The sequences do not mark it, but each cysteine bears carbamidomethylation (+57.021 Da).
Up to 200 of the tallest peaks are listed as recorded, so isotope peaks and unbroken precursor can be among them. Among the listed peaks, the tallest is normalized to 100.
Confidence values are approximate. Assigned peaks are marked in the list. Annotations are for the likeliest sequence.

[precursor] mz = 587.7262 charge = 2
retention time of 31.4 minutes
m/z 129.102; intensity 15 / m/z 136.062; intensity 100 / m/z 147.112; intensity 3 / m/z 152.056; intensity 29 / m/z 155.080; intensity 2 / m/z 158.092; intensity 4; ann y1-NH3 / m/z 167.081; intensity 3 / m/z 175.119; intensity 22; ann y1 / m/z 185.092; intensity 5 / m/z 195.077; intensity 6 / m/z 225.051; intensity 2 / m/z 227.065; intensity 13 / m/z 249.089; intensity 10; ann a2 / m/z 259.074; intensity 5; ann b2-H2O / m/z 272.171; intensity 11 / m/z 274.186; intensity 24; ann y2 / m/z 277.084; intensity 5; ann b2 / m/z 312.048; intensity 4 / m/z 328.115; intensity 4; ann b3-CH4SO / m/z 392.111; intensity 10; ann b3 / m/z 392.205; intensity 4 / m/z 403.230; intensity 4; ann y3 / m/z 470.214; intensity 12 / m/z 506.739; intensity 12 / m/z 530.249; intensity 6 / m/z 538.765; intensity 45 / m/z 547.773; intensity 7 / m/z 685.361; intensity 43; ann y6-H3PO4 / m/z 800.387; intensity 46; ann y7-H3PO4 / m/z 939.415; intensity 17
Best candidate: M(+15.99)EDVS(+79.97)NEVR (prob. 0.99)
Mods: oxidation on M1 and phosphorylation on S5; Monoisotopic mass: 1173.4373 Da; Precursor error: +0.4 ppm; Bonds covered: 5 of 8; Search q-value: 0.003; Organism: Mus musculus; Neutral mass: 1173.438 Da

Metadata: The sample analysed here came from Mus musculus. Conditions of this sample: strain: MMTV-PyMT tumour-derived cancer cells; material: cultured tumour epithelial cells; time: 2 days; extract: phosphopeptides (TiO2 enrichment). The digesting enzyme was trypsin. Instrument for these spectra: Q Exactive.